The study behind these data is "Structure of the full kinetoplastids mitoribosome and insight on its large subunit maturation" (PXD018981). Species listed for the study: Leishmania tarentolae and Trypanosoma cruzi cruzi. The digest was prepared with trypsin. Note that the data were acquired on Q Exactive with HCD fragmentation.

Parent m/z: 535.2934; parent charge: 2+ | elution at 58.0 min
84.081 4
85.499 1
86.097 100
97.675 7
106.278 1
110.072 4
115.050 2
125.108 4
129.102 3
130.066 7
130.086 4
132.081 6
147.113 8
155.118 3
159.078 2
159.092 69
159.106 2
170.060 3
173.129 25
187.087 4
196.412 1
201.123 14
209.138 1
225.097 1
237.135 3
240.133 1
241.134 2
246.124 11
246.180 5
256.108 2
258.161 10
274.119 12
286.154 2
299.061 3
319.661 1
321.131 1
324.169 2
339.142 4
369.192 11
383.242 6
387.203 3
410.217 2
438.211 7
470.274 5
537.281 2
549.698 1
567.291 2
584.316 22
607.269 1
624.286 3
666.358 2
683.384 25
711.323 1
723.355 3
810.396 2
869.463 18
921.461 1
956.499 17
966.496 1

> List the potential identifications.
{"LSWVNSHVK": "99%"}

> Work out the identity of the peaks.
* 147.113 = y1 +K
* 246.180 = y2 +V
* 383.242 = y3 +H
* 470.274 = y4 +S
* 584.316 = y5 +N
* 683.384 = y6 +V
* 869.463 = y7 +W
* 956.499 = y8 +S
* 201.123 = b2 +LS
* 387.203 = b3 +W
* 129.102 = y1-H2O
* 130.086 = y1-NH3
* 567.291 = y5-NH3
* 666.358 = y6-NH3
* 369.192 = b3-H2O
* 173.129 = a2
* 209.138 = int HV-CO
* 225.097 = int SH
* 237.135 = int HV
* 246.124 = int SW-CO
* 256.108 = int SW-H2O
* 258.161 = int WV-CO
* 274.119 = int SW
* 286.154 = int WV
* 321.131 = int NSH-H2O
* 324.169 = int SHV
* 339.142 = int NSH
* 438.211 = int VNSH
* 84.081 = immonium K-NH3
* 86.097 = immonium L/I
* 110.072 = immonium H
* 159.092 = immonium W